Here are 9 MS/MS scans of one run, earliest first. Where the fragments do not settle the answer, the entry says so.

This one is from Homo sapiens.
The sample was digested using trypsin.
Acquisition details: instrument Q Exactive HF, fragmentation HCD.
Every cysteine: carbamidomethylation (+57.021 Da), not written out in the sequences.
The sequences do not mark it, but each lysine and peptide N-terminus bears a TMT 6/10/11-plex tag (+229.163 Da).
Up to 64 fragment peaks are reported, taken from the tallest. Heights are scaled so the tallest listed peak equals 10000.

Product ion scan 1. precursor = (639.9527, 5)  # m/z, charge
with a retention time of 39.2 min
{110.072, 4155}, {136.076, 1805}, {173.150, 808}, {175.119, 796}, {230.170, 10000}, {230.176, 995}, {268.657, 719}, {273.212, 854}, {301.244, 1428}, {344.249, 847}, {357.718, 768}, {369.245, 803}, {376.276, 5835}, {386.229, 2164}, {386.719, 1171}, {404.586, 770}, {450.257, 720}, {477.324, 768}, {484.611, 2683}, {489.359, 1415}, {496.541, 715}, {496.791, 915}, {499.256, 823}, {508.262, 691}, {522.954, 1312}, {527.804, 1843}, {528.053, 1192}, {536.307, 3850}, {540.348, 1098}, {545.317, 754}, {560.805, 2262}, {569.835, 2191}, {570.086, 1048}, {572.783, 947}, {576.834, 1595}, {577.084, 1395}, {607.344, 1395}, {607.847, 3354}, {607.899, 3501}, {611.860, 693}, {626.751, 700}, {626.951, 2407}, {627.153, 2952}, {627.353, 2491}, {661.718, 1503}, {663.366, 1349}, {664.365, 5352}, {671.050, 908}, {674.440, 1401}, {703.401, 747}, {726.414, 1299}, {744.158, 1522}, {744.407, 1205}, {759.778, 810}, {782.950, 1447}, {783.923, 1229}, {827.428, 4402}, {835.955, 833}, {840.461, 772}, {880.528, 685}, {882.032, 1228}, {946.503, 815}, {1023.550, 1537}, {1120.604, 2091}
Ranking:
1. RPMGQM(ox)KPDDSKPPVYGACK isolated at M+1 (confidence 0.65)
2. RPM(ox)GQMKPDDSKPPVYGACK isolated at M+1 (confidence 0.30)
Taxon: Homo sapiens
Labelled peaks under the best match: 376.276: y1 | 536.307: y2 | 268.657: y2(2+) | 607.344: y3 | 664.365: y4 | 827.428: y5 | 1023.550: y7 | 1120.604: y8 | 560.805: y8(2+) | 782.950: y10(2+) | 840.461: y11(2+) | 946.503: y13(2+) | 626.951: parent-CH4SO(5+) | 136.076: imm. Y | 230.170: tag ion | 627.153: parent-CH4SO(5+) isotope | 627.353: parent-CH4SO(5+) 2nd isotope

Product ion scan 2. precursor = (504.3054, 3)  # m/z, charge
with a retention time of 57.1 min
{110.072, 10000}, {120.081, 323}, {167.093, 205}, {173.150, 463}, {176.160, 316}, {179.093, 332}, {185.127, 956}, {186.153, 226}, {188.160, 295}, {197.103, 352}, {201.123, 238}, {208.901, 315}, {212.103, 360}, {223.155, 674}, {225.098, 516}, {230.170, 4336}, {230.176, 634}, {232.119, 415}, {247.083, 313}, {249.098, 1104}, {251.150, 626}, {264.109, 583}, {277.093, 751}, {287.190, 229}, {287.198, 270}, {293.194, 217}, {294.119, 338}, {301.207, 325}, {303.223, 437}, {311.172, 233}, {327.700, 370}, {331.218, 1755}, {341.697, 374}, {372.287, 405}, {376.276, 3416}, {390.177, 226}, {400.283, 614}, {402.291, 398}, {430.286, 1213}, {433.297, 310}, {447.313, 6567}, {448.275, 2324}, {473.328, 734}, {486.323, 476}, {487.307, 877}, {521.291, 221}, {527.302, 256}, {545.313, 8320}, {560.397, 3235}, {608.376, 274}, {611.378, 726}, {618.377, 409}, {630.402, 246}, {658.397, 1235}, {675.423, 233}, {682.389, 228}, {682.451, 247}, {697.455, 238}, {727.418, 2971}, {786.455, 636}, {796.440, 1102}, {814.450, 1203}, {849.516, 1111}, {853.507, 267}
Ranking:
1. TVDLS(-h2o)SHLAK (confidence 0.65)
2. TVDLSS(-h2o)HLAK (confidence 0.25)
Taxon: Homo sapiens
Labelled peaks under the best match: 376.276: y1 | 447.313: y2 | 560.397: y3 | 697.455: y4 | 853.507: y6 | 331.218: b1 | 430.286: b2 | 545.313: b3 | 658.397: b4 | 727.418: b5 | 814.450: b6 | 527.302: b3-H2O | 796.440: b6-H2O | 303.223: a1 | 402.291: a2 | 630.402: a4 | 786.455: a6 | 185.127: int(LA) | 197.103: int(SH-CO) | 223.155: int(HL-CO) | 225.098: int(SH) | 251.150: int(HL) | 294.119: int(S(-h2o)SH) | 110.072: imm. H | 230.170: tag ion

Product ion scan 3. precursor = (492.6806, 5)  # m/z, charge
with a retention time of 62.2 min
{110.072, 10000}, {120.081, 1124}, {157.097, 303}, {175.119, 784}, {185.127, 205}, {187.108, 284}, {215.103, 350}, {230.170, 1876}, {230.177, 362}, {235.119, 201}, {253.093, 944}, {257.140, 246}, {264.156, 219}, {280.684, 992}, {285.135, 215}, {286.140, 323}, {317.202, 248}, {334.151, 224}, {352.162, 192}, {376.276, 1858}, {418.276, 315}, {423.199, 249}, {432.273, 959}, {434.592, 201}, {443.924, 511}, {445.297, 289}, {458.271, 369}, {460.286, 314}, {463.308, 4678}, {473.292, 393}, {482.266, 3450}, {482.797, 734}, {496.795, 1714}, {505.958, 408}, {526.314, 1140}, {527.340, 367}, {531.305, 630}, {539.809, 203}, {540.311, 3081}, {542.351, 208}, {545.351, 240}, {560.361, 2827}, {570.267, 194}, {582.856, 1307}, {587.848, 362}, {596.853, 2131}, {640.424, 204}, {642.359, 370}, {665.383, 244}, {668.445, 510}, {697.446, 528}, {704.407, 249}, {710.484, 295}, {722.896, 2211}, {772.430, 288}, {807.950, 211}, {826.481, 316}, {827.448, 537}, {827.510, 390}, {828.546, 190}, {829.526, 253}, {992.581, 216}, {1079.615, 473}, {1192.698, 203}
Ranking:
1. KFEESIHDVAFHPSK isolated at M+1 (confidence 0.99)
Formula: C105[13C]12H179N24[15N]3O30; Backbone bonds with an ion: 11 of 14; Taxon: Homo sapiens
Labelled peaks: 376.276: y1 | 463.308: y2 | 560.361: y3 | 280.684: y3(2+) | 458.271: y6(2+) | 432.273: b3(2+) | 992.581: b4 | 496.795: b4(2+) | 1079.615: b5 | 540.311: b5(2+) | 1192.698: b6 | 596.853: b6(2+) | 665.383: b7(2+) | 443.924: b7(3+) | 722.896: b8(2+) | 482.266: b8(3+) | 772.430: b9(2+) | 807.950: b10(2+) | 445.297: y2-H2O | 542.351: y3-H2O | 826.481: y5-H2O | 531.305: b5-H2O(2+) | 587.848: b6-H2O(2+) | 187.108: int(DV-CO) | 215.103: int(DV) | 235.119: int(HP) | 253.093: int(HD) | 257.140: int(FH-CO) | 285.135: int(FH) | 286.140: int(DVA) | 352.162: int(HDV) | 423.199: int(HDVA) | 110.072: imm. H | 120.081: imm. F | 230.170: tag ion

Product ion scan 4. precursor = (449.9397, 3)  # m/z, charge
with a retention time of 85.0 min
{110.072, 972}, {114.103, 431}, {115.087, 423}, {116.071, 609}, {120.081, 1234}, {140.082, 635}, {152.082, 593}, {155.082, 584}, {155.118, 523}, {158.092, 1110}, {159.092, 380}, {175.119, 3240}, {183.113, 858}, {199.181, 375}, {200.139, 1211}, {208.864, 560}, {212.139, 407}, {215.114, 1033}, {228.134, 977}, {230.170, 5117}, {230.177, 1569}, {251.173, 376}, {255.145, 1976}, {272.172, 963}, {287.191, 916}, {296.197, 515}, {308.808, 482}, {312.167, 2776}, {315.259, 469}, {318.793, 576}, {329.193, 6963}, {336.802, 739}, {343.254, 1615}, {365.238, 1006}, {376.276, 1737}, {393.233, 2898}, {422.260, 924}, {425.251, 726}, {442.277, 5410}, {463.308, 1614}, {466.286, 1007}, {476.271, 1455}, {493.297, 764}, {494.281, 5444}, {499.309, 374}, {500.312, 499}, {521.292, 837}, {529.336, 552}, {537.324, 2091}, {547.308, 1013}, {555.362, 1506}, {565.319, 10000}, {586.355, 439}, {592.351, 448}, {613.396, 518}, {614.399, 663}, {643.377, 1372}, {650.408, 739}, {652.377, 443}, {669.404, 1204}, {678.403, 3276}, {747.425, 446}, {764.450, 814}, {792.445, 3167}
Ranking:
1. YTALNLIGPR isolated at M+1 (confidence 0.99)
Formula: C59[13C]4H104N15[15N]O16; Backbone bonds with an ion: 9 of 9; Taxon: Homo sapiens
Labelled peaks: 175.119: y1 | 272.172: y2 | 329.193: y3 | 442.277: y4 | 555.362: y5 | 669.404: y6 | 393.233: b1 | 494.281: b2 | 565.319: b3 | 678.403: b4 | 792.445: b5 | 158.092: y1-NH3 | 255.145: y2-NH3 | 312.167: y3-NH3 | 425.251: y4-NH3 | 652.377: y6-NH3 | 476.271: b2-H2O | 547.308: b3-H2O | 365.238: a1 | 466.286: a2 | 537.324: a3 | 650.408: a4 | 764.450: a5 | 155.082: int(GP) | 200.139: int(LN-CO) | 228.134: int(LN) | 230.170: tag ion

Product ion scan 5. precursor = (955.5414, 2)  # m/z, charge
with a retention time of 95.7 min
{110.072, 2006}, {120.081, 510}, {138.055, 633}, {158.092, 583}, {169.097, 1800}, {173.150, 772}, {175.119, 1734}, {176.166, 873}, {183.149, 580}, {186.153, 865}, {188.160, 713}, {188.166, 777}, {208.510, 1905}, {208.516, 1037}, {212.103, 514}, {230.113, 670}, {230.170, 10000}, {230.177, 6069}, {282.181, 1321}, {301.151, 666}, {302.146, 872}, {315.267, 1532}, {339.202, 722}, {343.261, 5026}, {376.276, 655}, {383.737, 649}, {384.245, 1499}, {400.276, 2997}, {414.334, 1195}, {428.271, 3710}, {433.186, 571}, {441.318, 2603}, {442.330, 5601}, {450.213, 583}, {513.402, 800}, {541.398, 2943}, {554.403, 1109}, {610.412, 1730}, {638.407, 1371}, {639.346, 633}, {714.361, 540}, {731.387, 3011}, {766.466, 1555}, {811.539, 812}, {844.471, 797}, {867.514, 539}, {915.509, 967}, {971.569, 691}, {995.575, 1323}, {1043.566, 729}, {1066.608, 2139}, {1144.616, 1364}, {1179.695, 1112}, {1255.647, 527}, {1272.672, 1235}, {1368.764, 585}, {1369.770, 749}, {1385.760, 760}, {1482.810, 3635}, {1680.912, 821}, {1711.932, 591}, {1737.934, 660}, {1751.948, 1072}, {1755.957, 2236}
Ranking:
1. PTPIQTQAIPAIMSGR (confidence 0.99)
Formula: C81[13C]4H145N22[15N]O24S; Backbone bonds with an ion: 10 of 15; Taxon: Homo sapiens
Labelled peaks: 175.119: y1 | 450.213: y4 | 731.387: y7 | 844.471: y8 | 915.509: y9 | 1043.566: y10 | 1144.616: y11 | 1272.672: y12 | 1385.760: y13 | 1482.810: y14 | 428.271: b2 | 638.407: b4 | 766.466: b5 | 867.514: b6 | 995.575: b7 | 1066.608: b8 | 1179.695: b9 | 158.092: y1-NH3 | 302.146: y3-NH3 | 433.186: y4-NH3 | 714.361: y7-NH3 | 1255.647: y12-NH3 | 400.276: a2 | 610.412: a4 | 282.181: int(AIP) | 301.151: int(TQA) | 339.202: int(PIQ) | 639.346: int(PIQTQA) | 230.170: tag ion

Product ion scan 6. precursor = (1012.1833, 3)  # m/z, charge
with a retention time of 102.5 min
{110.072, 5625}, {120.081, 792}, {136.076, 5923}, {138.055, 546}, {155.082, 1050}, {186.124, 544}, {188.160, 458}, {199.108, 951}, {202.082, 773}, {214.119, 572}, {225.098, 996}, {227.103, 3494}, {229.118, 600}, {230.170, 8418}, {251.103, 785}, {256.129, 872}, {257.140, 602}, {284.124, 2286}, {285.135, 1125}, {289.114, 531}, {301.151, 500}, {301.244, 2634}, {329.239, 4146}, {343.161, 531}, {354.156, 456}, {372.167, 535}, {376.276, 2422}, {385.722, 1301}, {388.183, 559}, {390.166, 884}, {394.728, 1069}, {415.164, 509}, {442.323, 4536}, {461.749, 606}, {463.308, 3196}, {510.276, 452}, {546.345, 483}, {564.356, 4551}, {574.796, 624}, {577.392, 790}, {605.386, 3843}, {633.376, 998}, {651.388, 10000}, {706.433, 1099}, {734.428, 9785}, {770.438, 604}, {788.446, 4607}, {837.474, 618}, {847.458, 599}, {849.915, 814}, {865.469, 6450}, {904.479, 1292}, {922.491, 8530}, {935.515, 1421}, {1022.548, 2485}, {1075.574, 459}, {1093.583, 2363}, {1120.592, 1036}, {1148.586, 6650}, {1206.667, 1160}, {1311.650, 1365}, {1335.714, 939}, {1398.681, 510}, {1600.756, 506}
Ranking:
1. VLYEMGPEYSSNVELASFHSTSK isolated at M+1 (confidence 0.99)
Formula: C130[13C]8H211N29[15N]2O43S; Backbone bonds with an ion: 19 of 22; Taxon: Homo sapiens
Labelled peaks: 376.276: y1 | 463.308: y2 | 564.356: y3 | 651.388: y4 | 788.446: y5 | 394.728: y5(2+) | 935.515: y6 | 1022.548: y7 | 1093.583: y8 | 1206.667: y9 | 1335.714: y10 | 329.239: b1 | 442.323: b2 | 605.386: b3 | 734.428: b4 | 865.469: b5 | 922.491: b6 | 1148.586: b8 | 1311.650: b9 | 1398.681: b10 | 546.345: y3-H2O | 633.376: y4-H2O | 770.438: y5-H2O | 385.722: y5-H2O(2+) | 1075.574: y8-H2O | 847.458: b5-H2O | 904.479: b6-H2O | 301.244: a1 | 577.392: a3 | 706.433: a4 | 837.474: a5 | 1120.592: a8 | 155.082: int(GP) | 186.124: int(NV-CO) | 199.108: int(PE-CO) | 202.082: int(SN) | 214.119: int(NV) | 225.098: int(HS) | 227.103: int(PE) | 229.118: int(VE) | 251.103: int(YS) | 257.140: int(FH-CO) | 284.124: int(GPE) | 285.135: int(FH) | 289.114: int(SSN) | 301.151: int(SNV) | 343.161: int(NVE) | 354.156: int(SFH-H2O) | 372.167: int(SFH) | 388.183: int(SSNV) | 390.166: int(PEY) | 415.164: int(EMGP) | 110.072: imm. H | 120.081: imm. F | 136.076: imm. Y | 230.170: tag ion

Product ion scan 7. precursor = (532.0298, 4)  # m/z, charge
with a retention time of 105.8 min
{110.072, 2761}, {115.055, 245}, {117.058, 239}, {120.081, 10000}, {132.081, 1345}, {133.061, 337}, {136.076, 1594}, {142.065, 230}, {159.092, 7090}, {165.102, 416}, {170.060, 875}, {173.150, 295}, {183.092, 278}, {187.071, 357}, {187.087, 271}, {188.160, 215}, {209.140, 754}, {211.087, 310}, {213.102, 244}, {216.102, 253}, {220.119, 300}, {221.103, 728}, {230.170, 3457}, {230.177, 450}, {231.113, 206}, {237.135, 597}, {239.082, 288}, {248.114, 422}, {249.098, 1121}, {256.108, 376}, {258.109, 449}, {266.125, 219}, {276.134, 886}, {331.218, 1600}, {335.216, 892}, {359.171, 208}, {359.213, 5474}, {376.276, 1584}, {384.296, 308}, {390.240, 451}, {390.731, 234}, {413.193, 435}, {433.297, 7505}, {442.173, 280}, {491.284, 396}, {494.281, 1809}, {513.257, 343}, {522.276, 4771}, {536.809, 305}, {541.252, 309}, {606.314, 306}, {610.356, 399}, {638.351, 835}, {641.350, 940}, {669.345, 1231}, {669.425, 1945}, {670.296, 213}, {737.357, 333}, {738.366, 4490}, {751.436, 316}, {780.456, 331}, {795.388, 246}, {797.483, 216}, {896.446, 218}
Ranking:
1. EYFS(-h2o)WEGAFQHVGK (confidence 0.85)
Formula: C96[13C]8H143N21[15N]2O25; Backbone bonds with an ion: 9 of 13; Taxon: Homo sapiens
Labelled peaks: 376.276: y1 | 433.297: y2 | 669.425: y4 | 335.216: y4(2+) | 797.483: y5 | 536.809: y8(2+) | 359.213: b1 | 522.276: b2 | 669.345: b3 | 738.366: b4 | 780.456: y5-NH3 | 390.731: y5-NH3(2+) | 331.218: a1 | 494.281: a2 | 641.350: a3 | 187.071: int(EG) | 209.140: int(HV-CO) | 237.135: int(HV) | 256.108: int(S(-h2o)W) | 258.109: int(EGA) | 266.125: int(QH) | 276.134: int(FQ) | 413.193: int(FQH) | 442.173: int(S(-h2o)WEG) | 110.072: imm. H | 120.081: imm. F | 136.076: imm. Y | 159.092: imm. W | 230.170: tag ion

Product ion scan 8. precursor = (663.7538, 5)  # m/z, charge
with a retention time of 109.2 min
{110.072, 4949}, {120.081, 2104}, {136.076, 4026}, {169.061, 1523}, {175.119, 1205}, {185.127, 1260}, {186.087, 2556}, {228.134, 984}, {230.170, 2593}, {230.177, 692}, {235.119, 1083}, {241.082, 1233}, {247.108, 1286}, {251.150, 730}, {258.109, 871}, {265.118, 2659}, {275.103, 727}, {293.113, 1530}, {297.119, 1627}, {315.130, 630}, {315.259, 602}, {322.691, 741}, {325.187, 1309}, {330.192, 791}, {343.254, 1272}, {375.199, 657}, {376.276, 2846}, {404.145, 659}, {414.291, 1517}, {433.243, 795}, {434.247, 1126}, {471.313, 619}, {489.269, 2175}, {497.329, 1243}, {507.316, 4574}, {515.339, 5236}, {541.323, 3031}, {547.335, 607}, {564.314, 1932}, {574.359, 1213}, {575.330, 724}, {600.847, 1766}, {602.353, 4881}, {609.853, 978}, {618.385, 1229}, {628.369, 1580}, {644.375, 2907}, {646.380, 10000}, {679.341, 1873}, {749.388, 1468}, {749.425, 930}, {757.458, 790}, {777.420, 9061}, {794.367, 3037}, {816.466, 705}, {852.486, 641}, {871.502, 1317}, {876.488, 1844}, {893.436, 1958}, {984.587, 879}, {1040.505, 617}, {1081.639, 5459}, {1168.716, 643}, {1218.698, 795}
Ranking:
1. LATMMVQGQEYEAGGSVIHPLNLHMK isolated at M+2 (confidence 0.99)
Formula: C140[13C]8H240N36[15N]2O41S3; Backbone bonds with an ion: 15 of 25; Taxon: Homo sapiens
Labelled peaks: 376.276: y1 | 507.316: y2 | 644.375: y3 | 322.691: y3(2+) | 757.458: y4 | 871.502: y5 | 984.587: y6 | 1081.639: y7 | 541.323: y7(2+) | 1218.698: y8 | 609.853: y8(2+) | 816.466: y13(2+) | 343.254: b1 | 414.291: b2 | 515.339: b3 | 646.380: b4 | 777.420: b5 | 876.488: b6 | 497.329: b3-H2O | 628.369: b4-H2O | 315.259: a1 | 618.385: a4 | 749.425: a5 | 186.087: int(QG) | 228.134: int(VQ) | 235.119: int(HP) | 251.150: int(IH) | 258.109: int(QE) | 265.118: int(EY-CO) | 275.103: int(EY-H2O) | 293.113: int(EY) | 297.119: int(GQE-H2O) | 315.130: int(GQE) | 325.187: int(PLN) | 575.330: int(PLNLH) | 110.072: imm. H | 136.076: imm. Y | 230.170: tag ion

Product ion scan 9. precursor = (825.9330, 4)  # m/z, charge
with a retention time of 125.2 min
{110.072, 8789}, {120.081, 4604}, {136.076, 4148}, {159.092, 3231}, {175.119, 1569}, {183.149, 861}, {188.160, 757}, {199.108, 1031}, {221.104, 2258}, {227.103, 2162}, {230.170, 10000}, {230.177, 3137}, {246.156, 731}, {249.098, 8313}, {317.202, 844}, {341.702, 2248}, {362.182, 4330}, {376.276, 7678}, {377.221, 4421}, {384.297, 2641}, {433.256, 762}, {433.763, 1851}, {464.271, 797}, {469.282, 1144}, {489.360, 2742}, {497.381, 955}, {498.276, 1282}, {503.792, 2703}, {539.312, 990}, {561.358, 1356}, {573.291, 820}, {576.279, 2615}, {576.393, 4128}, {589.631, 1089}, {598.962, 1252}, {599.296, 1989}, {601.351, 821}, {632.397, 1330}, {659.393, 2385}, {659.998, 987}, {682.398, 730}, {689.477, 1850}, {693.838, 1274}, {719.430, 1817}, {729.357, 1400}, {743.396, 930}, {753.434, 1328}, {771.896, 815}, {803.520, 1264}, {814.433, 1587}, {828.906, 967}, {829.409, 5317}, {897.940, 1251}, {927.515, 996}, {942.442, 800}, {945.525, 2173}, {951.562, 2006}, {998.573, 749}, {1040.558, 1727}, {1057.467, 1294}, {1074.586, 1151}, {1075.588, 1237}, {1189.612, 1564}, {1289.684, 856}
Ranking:
1. SFFTDDDKQDHLSWEWNLSIK isolated at M+2 (confidence 0.99)
Formula: C143[13C]12H227N32[15N]3O44; Backbone bonds with an ion: 12 of 20; Taxon: Homo sapiens
Labelled peaks: 376.276: y1 | 489.360: y2 | 576.393: y3 | 689.477: y4 | 803.520: y5 | 317.202: b1 | 464.271: b2 | 942.442: b6 | 1057.467: b7 | 771.896: b9(2+) | 829.409: b10(2+) | 897.940: b11(2+) | 598.962: b11(3+) | 601.351: int(DKQ) | 110.072: imm. H | 120.081: imm. F | 159.092: imm. W | 230.170: tag ion | 599.296: b11(3+) isotope